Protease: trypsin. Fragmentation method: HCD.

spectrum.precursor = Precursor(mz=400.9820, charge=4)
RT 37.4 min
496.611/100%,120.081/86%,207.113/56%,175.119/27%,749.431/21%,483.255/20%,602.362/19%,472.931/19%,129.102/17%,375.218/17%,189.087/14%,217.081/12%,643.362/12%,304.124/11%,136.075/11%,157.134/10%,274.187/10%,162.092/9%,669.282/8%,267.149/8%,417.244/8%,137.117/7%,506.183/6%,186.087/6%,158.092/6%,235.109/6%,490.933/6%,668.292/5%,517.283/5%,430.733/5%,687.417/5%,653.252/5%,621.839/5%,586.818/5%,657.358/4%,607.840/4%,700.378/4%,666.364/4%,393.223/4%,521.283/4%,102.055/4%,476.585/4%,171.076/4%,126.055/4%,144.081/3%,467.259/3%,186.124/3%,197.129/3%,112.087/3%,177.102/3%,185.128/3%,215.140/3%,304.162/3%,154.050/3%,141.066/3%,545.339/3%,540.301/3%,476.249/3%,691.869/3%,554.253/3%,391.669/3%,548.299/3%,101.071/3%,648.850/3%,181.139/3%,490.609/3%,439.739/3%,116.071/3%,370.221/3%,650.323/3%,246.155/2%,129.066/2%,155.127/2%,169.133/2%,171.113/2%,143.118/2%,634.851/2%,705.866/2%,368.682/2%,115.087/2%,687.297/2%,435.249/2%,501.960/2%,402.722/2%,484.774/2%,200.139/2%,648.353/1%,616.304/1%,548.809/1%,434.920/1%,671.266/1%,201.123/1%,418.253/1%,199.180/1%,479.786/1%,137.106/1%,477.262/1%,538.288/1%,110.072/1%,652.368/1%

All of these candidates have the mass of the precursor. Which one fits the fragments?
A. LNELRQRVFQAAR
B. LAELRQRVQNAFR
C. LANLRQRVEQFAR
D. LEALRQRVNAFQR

Option C: LANLRQRVEQFAR.

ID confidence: 0.99
Labelled peaks:
Imm-Q: 101.071
Imm-E: 102.055
Imm-R-NH3: 112.087
Imm-F: 120.081
a2: 157.134
y1-NH3: 158.092
y1: 175.119
b2: 185.128
int(AN): 186.087
y2: 246.155
y3: 393.223
b7-NH3^2: 418.253
y10^3: 434.920
y11^3: 472.931
y12^3: 496.611
y8^2: 517.283
y4: 521.283
y9-NH3^2: 586.818
y10-NH3^2: 643.362
y5: 650.323
y11-NH3^2: 700.378